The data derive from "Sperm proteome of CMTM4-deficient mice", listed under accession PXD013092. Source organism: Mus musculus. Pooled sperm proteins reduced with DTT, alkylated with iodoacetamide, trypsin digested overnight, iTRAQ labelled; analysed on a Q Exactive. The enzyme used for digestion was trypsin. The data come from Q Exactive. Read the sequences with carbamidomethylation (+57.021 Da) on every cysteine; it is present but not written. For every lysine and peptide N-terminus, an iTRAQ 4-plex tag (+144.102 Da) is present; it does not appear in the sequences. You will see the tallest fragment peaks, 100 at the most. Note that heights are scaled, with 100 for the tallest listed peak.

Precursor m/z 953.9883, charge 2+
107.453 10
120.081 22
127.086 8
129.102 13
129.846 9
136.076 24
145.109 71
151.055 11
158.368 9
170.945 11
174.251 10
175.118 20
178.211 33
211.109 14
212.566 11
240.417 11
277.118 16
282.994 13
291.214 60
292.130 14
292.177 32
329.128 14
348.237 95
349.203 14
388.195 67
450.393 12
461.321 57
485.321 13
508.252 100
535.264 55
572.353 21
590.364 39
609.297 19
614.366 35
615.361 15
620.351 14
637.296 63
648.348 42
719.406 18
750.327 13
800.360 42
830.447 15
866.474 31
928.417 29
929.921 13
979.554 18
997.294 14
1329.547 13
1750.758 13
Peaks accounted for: y1 +K (291.214), y2 +G (348.237), y3 +L (461.321), y4 +E (590.364), y5 +E (719.406), y6 +F (866.474), y7 +L (979.554), b1 +F (292.177), b3 +TD (508.252), b4 +E (637.296), b5 +Y (800.360), b6 +Q (928.417), y4-H2O (572.353), a4 (609.297), internal-FE (277.118), internal-YQ (292.130), immonium F (120.081), immonium Y (136.076), whole tag (145.109)
What it could be:
1) FTDEYQLFEELGK (confident, 99%)
Mods: only the fixed ones | Error: +0.9 ppm | Bonds covered: 11 of 12 | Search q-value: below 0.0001 | Protein match: Calcium/calmodulin-dependent protein kinase type II subunit delta (Camk2d, Q6PHZ2) | Location: 10-22 | Order taken from the database: T2-D3